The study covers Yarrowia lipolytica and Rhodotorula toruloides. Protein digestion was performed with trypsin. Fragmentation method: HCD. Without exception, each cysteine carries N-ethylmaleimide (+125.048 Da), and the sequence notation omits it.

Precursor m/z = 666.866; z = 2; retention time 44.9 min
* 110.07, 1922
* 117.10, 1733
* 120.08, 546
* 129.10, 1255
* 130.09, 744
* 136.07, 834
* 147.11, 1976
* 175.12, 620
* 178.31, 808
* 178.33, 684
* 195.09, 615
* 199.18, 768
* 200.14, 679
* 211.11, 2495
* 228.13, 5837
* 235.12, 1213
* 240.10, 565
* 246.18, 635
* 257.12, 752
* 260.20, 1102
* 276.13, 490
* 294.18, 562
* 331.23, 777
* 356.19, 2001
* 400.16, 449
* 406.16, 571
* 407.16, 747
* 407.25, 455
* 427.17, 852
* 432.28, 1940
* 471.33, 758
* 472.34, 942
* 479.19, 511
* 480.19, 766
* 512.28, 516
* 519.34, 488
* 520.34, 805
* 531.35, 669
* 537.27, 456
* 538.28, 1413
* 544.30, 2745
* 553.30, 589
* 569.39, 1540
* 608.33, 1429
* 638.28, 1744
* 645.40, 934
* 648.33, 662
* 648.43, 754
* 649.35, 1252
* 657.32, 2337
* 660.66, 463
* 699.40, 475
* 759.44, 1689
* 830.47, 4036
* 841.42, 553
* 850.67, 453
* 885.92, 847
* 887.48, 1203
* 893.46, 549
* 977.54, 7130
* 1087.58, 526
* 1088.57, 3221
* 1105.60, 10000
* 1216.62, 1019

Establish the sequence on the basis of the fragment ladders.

The precursor ion at m/z 666.866 carries charge 2+, so its neutral mass is 1331.717 Da.

Starting from water plus a proton (19.018), the y series reads from the C-terminus:
y1 147.11: +128.09 = K
y2 260.20: +113.09 = L/I
y3 331.23: +71.03 = A
y4 432.28: +101.05 = T
y5 531.35: +99.07 = V
y6 645.40: +114.05 = N
y7 759.44: +114.04 = N
y8 830.47: +71.03 = A
y9 977.54: +147.07 = F
y10 1105.60: +128.06 = Q
End of the y ladder to MH+: 227.12 = perhaps A + R, or L/I + N, or Q + V (order unknown)

b series, N-terminal end first, starting from the mass of a proton (1.007):
b2 228.13: +227.12 = perhaps A + R, or L/I + N, or Q + V (order unknown)
b3 356.19: +128.06 = Q

That gives (227.12 Da)QFANNVTALK; these steps do not settle the rest. L is written for L/I.

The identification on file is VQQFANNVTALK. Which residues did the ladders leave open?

227.12 = VQ (calculated 227.127)
Calculated mass 1331.720 Da; observed 1331.717 Da.

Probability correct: 99%
Fragment assignments: 120.08 imm(F) | 129.10 y(1)-H2O+ | 130.09 y(1)-NH3+ | 147.11 y(1)+ | 200.14 a(2)+ | 211.11 b(2)-NH3+ | 228.13 b(2)+ | 257.12 int QQ | 260.20 y(2)+ | 276.13 int QF | 331.23 y(3)+ | 356.19 b(3)+ | 432.28 y(4)+ | 531.35 y(5)+ | 544.30 y(10)-H2O++ | 553.30 y(10)++ | 608.33 y(11)-H2O++ | 645.40 y(6)+ | 759.44 y(7)+ | 830.47 y(8)+ | 977.54 y(9)+ | 1087.58 y(10)-H2O+ | 1088.57 y(10)-NH3+ | 1105.60 y(10)+ | 1216.62 y(11)-NH3+